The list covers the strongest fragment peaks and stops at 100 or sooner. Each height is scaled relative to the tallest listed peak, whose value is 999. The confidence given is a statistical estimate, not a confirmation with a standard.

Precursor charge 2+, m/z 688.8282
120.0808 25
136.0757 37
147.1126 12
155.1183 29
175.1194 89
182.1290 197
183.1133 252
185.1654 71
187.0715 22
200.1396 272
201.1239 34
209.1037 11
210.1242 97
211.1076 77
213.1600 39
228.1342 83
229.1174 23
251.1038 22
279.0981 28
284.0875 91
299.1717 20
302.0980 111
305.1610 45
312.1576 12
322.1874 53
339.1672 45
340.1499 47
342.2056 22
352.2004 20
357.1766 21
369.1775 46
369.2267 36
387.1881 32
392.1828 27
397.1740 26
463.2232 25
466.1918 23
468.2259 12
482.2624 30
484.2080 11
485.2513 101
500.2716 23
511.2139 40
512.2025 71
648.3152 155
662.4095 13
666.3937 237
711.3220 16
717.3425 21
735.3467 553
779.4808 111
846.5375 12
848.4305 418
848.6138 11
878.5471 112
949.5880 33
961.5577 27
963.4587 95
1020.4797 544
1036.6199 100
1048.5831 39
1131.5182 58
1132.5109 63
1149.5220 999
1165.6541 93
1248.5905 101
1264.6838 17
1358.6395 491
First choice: QVEGDISYYFR (99%)
Modifications: none; Theoretical neutral mass: 1375.6408 Da; Precursor mass error: +0.7 ppm; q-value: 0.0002; Observed mass: 1375.642 Da; Order not shown by the fragments: none
Peak annotations: 175.1194 is y1, 322.1874 is y2, 485.2513 is y3, 648.3152 is y4, 735.3467 is y5, 848.4305 is y6, 963.4587 is y7, 1020.4797 is y8, 1149.5220 is y9, 1248.5905 is y10, 228.1342 is b2, 357.1766 is b3, 305.1610 is y2-NH3, 468.2259 is y3-NH3, 717.3425 is y5-H2O, 1131.5182 is y9-H2O, 210.1242 is b2-H2O, 211.1076 is b2-NH3, 339.1672 is b3-H2O, 340.1499 is b3-NH3, 397.1740 is b4-NH3, 511.2139 is b5-H2O, 512.2025 is b5-NH3, 200.1396 is a2, 183.1133 is internal-IS-H2O, 187.0715 is internal-EG, 201.1239 is internal-IS, 229.1174 is internal-VE, 251.1038 is internal-SY, 284.0875 is internal-EGD-H2O, 302.0980 is internal-EGD, 120.0808 is immonium F, 136.0757 is immonium Y

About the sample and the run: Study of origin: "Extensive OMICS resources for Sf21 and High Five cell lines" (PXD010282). Species listed for the study: Spodoptera frugiperda and Trichoplusia ni. Conditions of this sample: strain: High Five; material: cells; extract: tryptic peptides, high pH reversed-phase prefractionated; method: MaxQuant Andromeda peak list, HCD FTMS. The proteins were cleaved with trypsin. Note that fragments of known charge are reported as if singly charged.